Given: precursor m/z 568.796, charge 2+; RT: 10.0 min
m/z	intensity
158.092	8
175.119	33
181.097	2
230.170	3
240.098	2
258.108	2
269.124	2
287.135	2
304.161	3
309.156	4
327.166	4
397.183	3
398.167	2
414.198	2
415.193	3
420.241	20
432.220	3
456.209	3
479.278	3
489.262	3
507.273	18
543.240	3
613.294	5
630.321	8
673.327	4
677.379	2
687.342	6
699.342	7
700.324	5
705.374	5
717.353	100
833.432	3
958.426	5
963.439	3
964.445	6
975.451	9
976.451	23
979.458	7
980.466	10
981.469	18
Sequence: (+304.21)-DSPTQER [confident, 99%]
Calculated mass: 1135.5794 Da
Intensity explained: 70%
Backbone bonds with an ion: 5 of 6
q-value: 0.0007
Order taken from the database: P3-T4
Fragment annotation:
158.092	8	y1-NH3
175.119	33	y1
181.097	2	?
230.170	3	?
240.098	2	QE-H2O internal
258.108	2	QE internal
269.124	2	?
287.135	2	y2-NH3
304.161	3	y2
309.156	4	PTQ-H2O internal
327.166	4	PTQ internal
397.183	3	?
398.167	2	?
414.198	2	SPTQ internal
415.193	3	y3-NH3
420.241	20	b1
432.220	3	y3
456.209	3	PTQE internal
479.278	3	a2
489.262	3	b2-H2O
507.273	18	b2
543.240	3	?
613.294	5	y5-NH3
630.321	8	y5
673.327	4	?
677.379	2	a4
687.342	6	?
699.342	7	y6-H2O
700.324	5	y6-NH3
705.374	5	b4
717.353	100	y6
833.432	3	b5
958.426	5	?
963.439	3	?
964.445	6	?
975.451	9	?
976.451	23	?
979.458	7	?
980.466	10	?
981.469	18	?

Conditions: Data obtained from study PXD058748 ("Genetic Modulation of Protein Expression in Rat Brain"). Sampled organism(s): Rattus norvegicus. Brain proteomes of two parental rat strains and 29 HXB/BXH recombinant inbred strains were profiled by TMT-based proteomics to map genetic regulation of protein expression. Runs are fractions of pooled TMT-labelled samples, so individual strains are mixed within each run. Protease for the digest: trypsin. Instrument used: Orbitrap Fusion. Fragmentation used: HCD.